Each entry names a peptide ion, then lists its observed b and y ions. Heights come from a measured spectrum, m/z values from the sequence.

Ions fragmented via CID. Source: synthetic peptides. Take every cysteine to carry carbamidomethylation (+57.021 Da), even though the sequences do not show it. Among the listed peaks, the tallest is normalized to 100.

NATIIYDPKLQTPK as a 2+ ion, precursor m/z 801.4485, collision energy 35
287.1350 -> 4 b3+
345.2133 -> 19 y3+
400.2191 -> 12 b4+
463.7689 -> 3 y8++
473.2718 -> 3 y4+
513.3031 -> 16 b5+
545.3006 -> 1 y9++
565.3162 -> 3 b10++
586.3559 -> 9 y5+
601.8426 -> 6 y10++
629.3455 -> 3 b11++
658.3846 -> 22 y11++
676.3665 -> 12 b6+
679.8694 -> 3 b12++
708.9085 -> 32 y12++
714.4509 -> 1 y6+
728.3958 -> 8 b13++
744.4271 -> 6 y13++
791.3934 -> 45 b7+
811.5036 -> 100 y7+
926.5306 -> 31 y8+
1089.5939 -> 62 y9+
1129.6252 -> 13 b10+
1202.6780 -> 53 y10+
1257.6837 -> 58 b11+
1315.7620 -> 9 y11+
1416.8097 -> 3 y12+

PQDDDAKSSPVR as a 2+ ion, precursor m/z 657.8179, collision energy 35
226.1186 -> 21 b2+
274.1874 -> 1 y2+
341.1456 -> 20 b3+
371.2401 -> 15 y3+
456.1725 -> 37 b4+
458.2722 -> 34 y4+
472.7014 -> 7 b9++
487.7487 -> 7 y9++
521.2278 -> 2 b10++
545.3042 -> 100 y5+
571.1995 -> 46 b5+
609.2914 -> 69 y11++
642.2366 -> 24 b6+
673.3992 -> 29 y6+
744.4363 -> 63 y7+
770.3315 -> 21 b7+
857.3635 -> 7 b8+
859.4632 -> 44 y8+
944.3956 -> 6 b9+
974.4902 -> 34 y9+
1089.5171 -> 61 y10+
1140.5167 -> 9 b11+
1217.5757 -> 2 y11+

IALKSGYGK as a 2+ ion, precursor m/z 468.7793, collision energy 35
147.1128 -> 3 y1+
185.1284 -> 28 b2+
204.1343 -> 5 y2+
298.2125 -> 6 b3+
320.1767 -> 5 y6++
367.1976 -> 7 y3+
376.7187 -> 70 y7++
412.2372 -> 100 y8++
424.2191 -> 9 y4+
426.3075 -> 8 b4+
511.2511 -> 57 y5+
513.3395 -> 3 b5+
570.3610 -> 2 b6+
639.3461 -> 44 y6+
733.4243 -> 6 b7+
752.4301 -> 75 y7+
790.4457 -> 8 b8+
823.4672 -> 20 y8+

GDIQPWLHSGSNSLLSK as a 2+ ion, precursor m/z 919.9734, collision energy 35
286.1397 -> 2 b3+
347.2289 -> 3 y3+
414.1983 -> 2 b4+
460.3130 -> 2 y4+
515.2698 -> 1 y10++
547.3450 -> 3 y5+
571.8118 -> 2 y11++
661.3879 -> 3 y6+
664.8515 -> 2 y12++
690.3206 -> 2 b13++
697.3304 -> 4 b6+
713.3779 -> 100 y13++
746.8626 -> 3 b14++
748.4199 -> 3 y7+
777.4072 -> 2 y14++
803.4046 -> 3 b15++
805.4414 -> 13 y8+
810.4145 -> 12 b7+
833.9492 -> 56 y15++
846.9207 -> 3 b16++
891.4626 -> 3 y16++
892.4734 -> 32 y9+
947.4734 -> 14 b8+
1029.5323 -> 53 y10+
1034.5054 -> 7 b9+
1091.5269 -> 2 b10+
1142.6165 -> 20 y11+
1178.5588 -> 2 b11+
1292.6018 -> 2 b12+
1328.6957 -> 6 y12+
1379.6339 -> 2 b13+
1425.7485 -> 61 y13+
1492.7179 -> 5 b14+
1605.8020 -> 12 b15+
1692.8340 -> 3 b16+

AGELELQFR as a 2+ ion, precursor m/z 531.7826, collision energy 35
175.1190 -> 13 y1+
258.1085 -> 28 b3+
322.1874 -> 62 y2+
346.6899 -> 1 y5++
371.1925 -> 30 b4+
403.2320 -> 6 y6++
450.2459 -> 59 y3+
467.7533 -> 14 y7++
496.2640 -> 11 y8++
500.2351 -> 45 b5+
563.3300 -> 88 y4+
613.3192 -> 30 b6+
692.3726 -> 100 y5+
741.3777 -> 29 b7+
805.4567 -> 41 y6+
888.4462 -> 13 b8+
934.4993 -> 2 y7+

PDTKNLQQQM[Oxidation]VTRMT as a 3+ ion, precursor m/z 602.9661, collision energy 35
213.0870 -> 14 b2+
251.1060 -> 5 y2+
314.1347 -> 16 b3+
335.1819 -> 2 b6++
377.6830 -> 6 y6++
399.2112 -> 9 b7++
407.2071 -> 30 y3+
441.7122 -> 12 y7++
442.2296 -> 19 b4+
463.2405 -> 19 b8++
505.7415 -> 17 y8++
508.2548 -> 77 y4+
527.2698 -> 30 b9++
556.2725 -> 25 b5+
569.7708 -> 22 y9++
607.3232 -> 22 y5+
626.3129 -> 5 y10++
650.3217 -> 17 b11++
669.3566 -> 23 b6+
683.3343 -> 9 y11++
700.8456 -> 6 b12++
747.3818 -> 28 y12++
754.3586 -> 61 y6+
778.8961 -> 30 b13++
797.4152 -> 100 b7+
844.4164 -> 44 b14++
855.4191 -> 72 y14++
882.4172 -> 34 y7+
925.4738 -> 19 b8+
1010.4758 -> 16 y8+
1053.5323 -> 5 b9+
1138.5343 -> 2 y9+

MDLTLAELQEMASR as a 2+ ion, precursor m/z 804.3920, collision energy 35
247.0747 -> 1 b2+
262.1510 -> 10 y2+
333.1881 -> 15 y3+
360.1588 -> 6 b3+
461.2065 -> 8 b4+
464.2286 -> 20 y4+
574.2905 -> 15 b5+
593.2712 -> 36 y5+
624.8163 -> 4 y11++
645.3276 -> 16 b6+
681.3583 -> 7 y12++
721.3298 -> 56 y6+
738.8718 -> 4 y13++
774.3702 -> 25 b7+
834.4138 -> 46 y7+
887.4543 -> 27 b8+
963.4564 -> 73 y8+
1015.5129 -> 19 b9+
1034.4935 -> 100 y9+
1144.5554 -> 20 b10+
1147.5776 -> 30 y10+
1248.6252 -> 16 y11+
1275.5959 -> 21 b11+
1346.6331 -> 26 b12+
1361.7094 -> 2 y12+
1433.6650 -> 8 b13+

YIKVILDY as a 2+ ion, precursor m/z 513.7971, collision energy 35
182.0812 -> 62 y1+
277.1547 -> 31 b2+
297.1081 -> 51 y2+
365.7467 -> 3 b6++
375.7234 -> 2 y6++
405.2496 -> 7 b3+
410.1922 -> 27 y3+
423.2602 -> 62 b7++
432.2655 -> 3 y7++
504.3181 -> 56 b4+
523.2762 -> 3 y4+
617.4021 -> 53 b5+
622.3447 -> 12 y5+
730.4861 -> 61 b6+
750.4396 -> 100 y6+
845.5131 -> 99 b7+
863.5237 -> 3 y7+

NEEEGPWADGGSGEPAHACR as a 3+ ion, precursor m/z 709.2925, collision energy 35
244.0928 -> 11 b2+
356.1714 -> 4 y6++
373.1354 -> 9 b3+
406.1867 -> 2 y3+
449.2034 -> 2 y8++
492.7194 -> 2 y9++
502.1780 -> 10 b4+
543.2456 -> 2 y4+
549.7409 -> 8 y11++
559.1995 -> 4 b5+
607.2544 -> 18 y12++
642.7729 -> 18 y13++
735.8126 -> 2 y14++
784.3390 -> 25 y15++
812.8497 -> 86 y16++
842.3315 -> 2 b7+
877.3710 -> 58 y17++
896.3639 -> 2 b18++
897.3995 -> 2 y8+
913.3687 -> 3 b8+
941.8923 -> 100 y18++
1028.3956 -> 2 b9+
1098.4745 -> 3 y11+

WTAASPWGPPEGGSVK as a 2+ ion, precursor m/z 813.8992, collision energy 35
246.1812 -> 2 y2+
288.1343 -> 3 b2+
333.2133 -> 1 y3+
359.1714 -> 2 b3+
385.7058 -> 5 y8++
414.2165 -> 3 y9++
430.2085 -> 7 b4+
447.2562 -> 3 y5+
507.2562 -> 2 y10++
517.2405 -> 15 b5+
555.7825 -> 17 y11++
576.2988 -> 4 y6+
599.2986 -> 17 y12++
614.2933 -> 8 b6+
634.8171 -> 11 y13++
670.3357 -> 17 y14++
673.3515 -> 7 y7+
720.8595 -> 20 y15++
770.4043 -> 69 y8+
800.3726 -> 60 b7+
827.4258 -> 32 y9+
857.3940 -> 15 b8+
954.4468 -> 12 b9+
1013.5051 -> 30 y10+
1051.4996 -> 7 b10+
1110.5579 -> 100 y11+
1180.5422 -> 5 b11+
1197.5898 -> 27 y12+
1237.5636 -> 4 b12+
1268.6270 -> 13 y13+
1294.5851 -> 2 b13+
1339.6641 -> 7 y14+
1381.6172 -> 2 b14+
1480.6855 -> 7 b15+